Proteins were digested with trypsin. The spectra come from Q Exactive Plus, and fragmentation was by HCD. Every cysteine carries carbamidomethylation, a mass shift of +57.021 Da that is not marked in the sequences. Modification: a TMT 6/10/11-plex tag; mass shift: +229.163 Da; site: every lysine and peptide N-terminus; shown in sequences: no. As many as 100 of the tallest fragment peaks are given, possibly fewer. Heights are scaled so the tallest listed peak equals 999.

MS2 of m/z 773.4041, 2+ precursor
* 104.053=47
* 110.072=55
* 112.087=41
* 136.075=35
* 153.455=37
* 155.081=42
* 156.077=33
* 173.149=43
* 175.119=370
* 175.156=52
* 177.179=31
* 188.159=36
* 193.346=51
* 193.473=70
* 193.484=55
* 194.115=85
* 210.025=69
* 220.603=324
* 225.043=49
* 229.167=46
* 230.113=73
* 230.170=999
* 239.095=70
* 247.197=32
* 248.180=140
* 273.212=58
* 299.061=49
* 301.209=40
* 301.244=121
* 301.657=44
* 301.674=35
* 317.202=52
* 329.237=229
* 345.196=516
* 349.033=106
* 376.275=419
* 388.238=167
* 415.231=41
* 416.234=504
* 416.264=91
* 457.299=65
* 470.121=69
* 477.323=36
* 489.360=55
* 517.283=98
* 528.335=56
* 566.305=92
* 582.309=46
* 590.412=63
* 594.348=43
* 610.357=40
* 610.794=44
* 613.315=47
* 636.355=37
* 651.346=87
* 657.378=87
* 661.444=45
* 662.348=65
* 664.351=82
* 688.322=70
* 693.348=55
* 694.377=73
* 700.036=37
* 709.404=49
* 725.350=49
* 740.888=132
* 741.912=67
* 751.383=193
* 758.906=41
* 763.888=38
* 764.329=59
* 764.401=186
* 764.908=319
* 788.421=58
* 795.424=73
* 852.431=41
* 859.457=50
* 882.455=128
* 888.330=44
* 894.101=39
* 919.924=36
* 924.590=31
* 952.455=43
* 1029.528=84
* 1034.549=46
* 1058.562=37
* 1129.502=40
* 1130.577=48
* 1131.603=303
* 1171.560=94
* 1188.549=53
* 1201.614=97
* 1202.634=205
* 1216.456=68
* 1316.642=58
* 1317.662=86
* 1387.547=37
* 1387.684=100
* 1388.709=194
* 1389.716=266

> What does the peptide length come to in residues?
10 amino acid residues.

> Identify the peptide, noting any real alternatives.
DATFSTGCTK (confidence 99%)

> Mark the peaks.
ion	m/z
y1	376.275
y2	477.323
y4	694.377
y5	795.424
y6	882.455
y7	1029.528
y8	1130.577
y9	1201.614
b1	345.196
b2	416.234
b3	517.283
b4	664.351
b5	751.383
b6	852.431
a1	317.202
a2	388.238
a4	636.355
precursor-H2O++	764.401
whole tag	230.170
precursor-H2O++ 13C	764.908